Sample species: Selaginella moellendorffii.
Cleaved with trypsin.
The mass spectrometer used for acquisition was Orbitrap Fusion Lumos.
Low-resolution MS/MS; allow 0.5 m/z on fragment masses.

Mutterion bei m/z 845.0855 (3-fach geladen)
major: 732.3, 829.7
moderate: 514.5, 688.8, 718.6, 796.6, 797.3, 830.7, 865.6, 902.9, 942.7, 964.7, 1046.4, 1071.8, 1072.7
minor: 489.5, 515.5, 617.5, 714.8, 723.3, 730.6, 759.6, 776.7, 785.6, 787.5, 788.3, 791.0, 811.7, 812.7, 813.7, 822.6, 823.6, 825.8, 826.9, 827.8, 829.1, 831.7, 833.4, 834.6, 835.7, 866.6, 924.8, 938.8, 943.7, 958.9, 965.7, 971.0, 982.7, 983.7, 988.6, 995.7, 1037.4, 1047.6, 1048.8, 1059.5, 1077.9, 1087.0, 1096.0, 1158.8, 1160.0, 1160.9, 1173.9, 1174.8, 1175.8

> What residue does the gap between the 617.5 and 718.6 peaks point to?
The distance between the peaks is 101.1, which fits the residue mass of threonine (T), 101.0.

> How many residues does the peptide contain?
The peptide is 23 residues long.

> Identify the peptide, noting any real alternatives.
DVEVTDAVIESPNSIVFTQAENR, very strong

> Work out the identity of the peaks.
489.5 is y4; 617.5 is y5; 688.8 is y12^2; 718.6 is y6; 730.6 is b7; 732.3 is y13^2; 785.6 is b15^2; 796.6 is y14^2; 811.7 is b8-H2O; 812.7 is b8-H2O isotope; 829.7 is b8; 830.7 is b8 isotope; 865.6 is y7; 866.6 is y7 isotope; 902.9 is y16^2; 924.8 is b9-H2O; 942.7 is b9; 943.7 is b9 isotope; 964.7 is y8; 965.7 is y8 isotope; 995.7 is y18^2; 1046.4 is y19^2; 1071.8 is b10; 1072.7 is b10 isotope; 1077.9 is y9; 1096.0 is y20^2; 1158.8 is b11

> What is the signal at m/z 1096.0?
That peak, m/z 1096.0, is y20^2: the last 20 residues (VTDAVIESPNSIVFTQAENR), charge 2+.

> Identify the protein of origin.
ornithine carbamoyltransferase (SELMODRAFT_184194, D8SZY7), residues 327 to 349.

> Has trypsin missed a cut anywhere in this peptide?
Missed cleavages: none.